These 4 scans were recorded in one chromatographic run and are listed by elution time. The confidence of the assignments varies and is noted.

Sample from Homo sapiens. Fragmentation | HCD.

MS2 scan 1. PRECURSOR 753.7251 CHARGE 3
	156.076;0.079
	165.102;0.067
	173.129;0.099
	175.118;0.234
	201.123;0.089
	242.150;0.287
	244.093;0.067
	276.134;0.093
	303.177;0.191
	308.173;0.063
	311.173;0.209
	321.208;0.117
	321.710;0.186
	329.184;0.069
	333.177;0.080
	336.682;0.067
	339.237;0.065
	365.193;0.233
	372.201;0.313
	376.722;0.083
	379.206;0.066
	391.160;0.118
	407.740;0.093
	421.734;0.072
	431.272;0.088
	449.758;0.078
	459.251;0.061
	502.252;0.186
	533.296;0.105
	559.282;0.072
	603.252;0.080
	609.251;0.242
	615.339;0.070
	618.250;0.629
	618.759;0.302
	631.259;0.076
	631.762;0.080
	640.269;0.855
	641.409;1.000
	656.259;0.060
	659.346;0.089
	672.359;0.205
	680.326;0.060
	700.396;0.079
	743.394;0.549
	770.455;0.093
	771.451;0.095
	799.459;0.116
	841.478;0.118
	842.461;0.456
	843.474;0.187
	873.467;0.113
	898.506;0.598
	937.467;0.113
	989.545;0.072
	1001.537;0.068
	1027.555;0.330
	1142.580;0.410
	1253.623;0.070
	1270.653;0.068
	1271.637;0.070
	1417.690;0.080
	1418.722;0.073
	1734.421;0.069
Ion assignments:
- 641.409: y5+
- 898.506: y8+
- 743.394: b7+
- 842.461: b8+
- 1142.580: y10+
- 1027.555: y9+
- 372.201: b7++
- 242.150: GLA internal
- 175.118: y1+
- 365.193: b3+
- 672.359: b6+
- 303.177: y2+
- 502.252: b4+
- 841.478: y7+
- 391.160: FQD internal
- 321.208: y5++
- 770.455: y6+
- 276.134: FQ internal
- 431.272: y3+
- 376.722: y6-H2O++
- 1417.690: y12+
- 449.758: y8++
- 421.734: b8++
- 1253.623: y11-NH3+
- 1270.653: y11+
- 244.093: QD internal
- 336.682: b6++
- 379.206: HGLA internal
- 339.237: PLK internal
- 308.173: HGL internal
Rank 1: (+43.01)-ALHHGLAVFQDEGAEPLKQR [0.99]
Modified residues: carbamylation on the N-terminus; Bonds covered: 15 of 19

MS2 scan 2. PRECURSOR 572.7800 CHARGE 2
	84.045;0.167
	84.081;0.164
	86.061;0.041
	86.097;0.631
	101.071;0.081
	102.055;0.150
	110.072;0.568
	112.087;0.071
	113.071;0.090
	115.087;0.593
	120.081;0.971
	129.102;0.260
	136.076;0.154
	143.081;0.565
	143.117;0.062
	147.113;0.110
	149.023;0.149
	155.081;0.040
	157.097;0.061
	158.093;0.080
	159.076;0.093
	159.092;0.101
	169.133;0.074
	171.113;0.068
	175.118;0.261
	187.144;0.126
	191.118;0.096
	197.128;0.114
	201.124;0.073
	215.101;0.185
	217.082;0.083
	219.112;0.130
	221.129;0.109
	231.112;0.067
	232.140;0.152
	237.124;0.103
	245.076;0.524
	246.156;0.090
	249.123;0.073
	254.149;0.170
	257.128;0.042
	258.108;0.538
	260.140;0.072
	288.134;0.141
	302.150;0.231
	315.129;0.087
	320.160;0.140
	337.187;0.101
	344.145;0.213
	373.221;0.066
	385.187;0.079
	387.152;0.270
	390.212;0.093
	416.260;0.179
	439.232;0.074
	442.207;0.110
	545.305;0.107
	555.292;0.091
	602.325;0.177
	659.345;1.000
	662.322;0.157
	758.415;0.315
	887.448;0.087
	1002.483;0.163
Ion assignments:
- 659.345: y7+
- 86.097: imm L/I
- 115.087: a1+
- 143.081: b1+
- 258.108: b2+
- 245.076: DE internal
- 758.415: y8+
- 387.152: b3+
- 175.118: y1+
- 129.102: VG-CO internal
- 344.145: DEV internal
- 416.260: y4+
- 602.325: y6+
- 84.045: imm E-H2O
- 1002.483: y10+
- 232.140: y2+
- 102.055: imm E
- 545.305: y5+
- 315.129: GGEA internal
- 217.082: DE-CO internal
- 158.093: y1-NH3+
- 112.087: imm R-NH3
- 171.113: LG internal
- 143.117: LG-CO internal
- 157.097: VG internal
Rank 1: (+43.01)-VDEVGGEALGR [0.90]
Modified residues: carbamylation on the N-terminus; Bonds covered: 9 of 10

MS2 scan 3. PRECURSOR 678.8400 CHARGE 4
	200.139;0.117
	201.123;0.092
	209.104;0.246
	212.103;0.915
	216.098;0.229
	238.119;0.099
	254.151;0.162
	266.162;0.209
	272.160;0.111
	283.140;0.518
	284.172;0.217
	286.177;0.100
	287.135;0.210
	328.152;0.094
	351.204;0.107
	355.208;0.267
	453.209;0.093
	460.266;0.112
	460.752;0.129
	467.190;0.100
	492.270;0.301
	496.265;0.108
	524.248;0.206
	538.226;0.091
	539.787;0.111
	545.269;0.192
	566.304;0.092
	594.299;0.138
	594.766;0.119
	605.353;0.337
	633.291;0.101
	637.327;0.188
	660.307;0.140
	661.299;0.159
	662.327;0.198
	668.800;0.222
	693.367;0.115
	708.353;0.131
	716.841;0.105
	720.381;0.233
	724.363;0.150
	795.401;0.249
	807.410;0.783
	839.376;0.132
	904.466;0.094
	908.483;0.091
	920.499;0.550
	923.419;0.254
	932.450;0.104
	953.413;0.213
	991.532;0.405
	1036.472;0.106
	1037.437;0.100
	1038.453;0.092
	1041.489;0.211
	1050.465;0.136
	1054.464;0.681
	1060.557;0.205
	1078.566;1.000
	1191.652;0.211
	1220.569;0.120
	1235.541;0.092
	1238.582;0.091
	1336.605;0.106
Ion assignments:
- 1078.566: y10+
- 807.410: y7+
- 920.499: y8+
- 991.532: y9+
- 605.353: y5+
- 492.270: y4+
- 355.208: y3+
- 209.104: AH internal
- 720.381: y6+
- 216.098: TN internal
- 284.172: y2+
- 1191.652: y11+
- 287.135: TNA internal
- 266.162: y2-H2O+
- 1060.557: y10-H2O+
- 545.269: b11-H2O++
- 254.151: ALS-H2O internal
- 460.752: y8++
- 1220.569: b12-H2O+
- 539.787: y10++
- 272.160: ALS internal
- 467.190: HVDD internal
- 286.177: b3+
- 453.209: SDLH internal
- 201.123: LS internal
- 1238.582: b12+
Rank 1: ALTNAVAHVDDMPN(+0.98)ALSALSDLHAHK [0.70]; alternatively ALTN(+0.98)AVAHVDDMPNALSALSDLHAHK [0.15]
The site of the modification is ambiguous.

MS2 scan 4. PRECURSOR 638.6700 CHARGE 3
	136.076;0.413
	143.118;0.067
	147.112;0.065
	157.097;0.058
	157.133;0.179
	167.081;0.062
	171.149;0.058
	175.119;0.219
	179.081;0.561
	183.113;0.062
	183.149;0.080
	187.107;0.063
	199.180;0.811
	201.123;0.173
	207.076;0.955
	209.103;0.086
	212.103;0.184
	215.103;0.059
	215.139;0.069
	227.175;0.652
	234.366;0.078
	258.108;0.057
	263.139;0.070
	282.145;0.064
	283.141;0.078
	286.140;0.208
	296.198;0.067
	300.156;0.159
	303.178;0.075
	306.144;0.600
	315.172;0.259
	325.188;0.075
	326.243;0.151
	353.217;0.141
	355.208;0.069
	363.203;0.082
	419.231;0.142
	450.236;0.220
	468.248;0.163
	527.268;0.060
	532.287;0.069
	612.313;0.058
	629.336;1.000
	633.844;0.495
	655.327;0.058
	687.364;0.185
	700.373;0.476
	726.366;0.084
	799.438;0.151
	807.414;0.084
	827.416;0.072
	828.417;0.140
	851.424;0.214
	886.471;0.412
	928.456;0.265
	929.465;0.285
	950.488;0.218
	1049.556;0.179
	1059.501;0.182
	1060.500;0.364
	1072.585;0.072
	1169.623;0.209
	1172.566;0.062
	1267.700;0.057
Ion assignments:
- 629.336: y6+
- 207.076: b1+
- 306.144: b2+
- 179.081: a1+
- 633.844: y13++
- 700.373: y7+
- 136.076: imm Y
- 886.471: y9+
- 929.465: b8+
- 315.172: y6++
- 175.119: y1+
- 1169.623: y12+
- 468.248: PPSVS internal
- 799.438: y8+
- 419.231: b3+
- 283.141: PGQ internal
- 325.188: VAPG internal
- 1072.585: y11+
- 215.139: LT internal
- 532.287: y5+
- 282.145: PPS internal
- 187.107: SV internal
- 612.313: y6-NH3+
Rank 1: (+43.01)-YVLTQPPSVSVAPGQTAR [0.90]
Modified residues: carbamylation on the N-terminus; Bonds covered: 13 of 17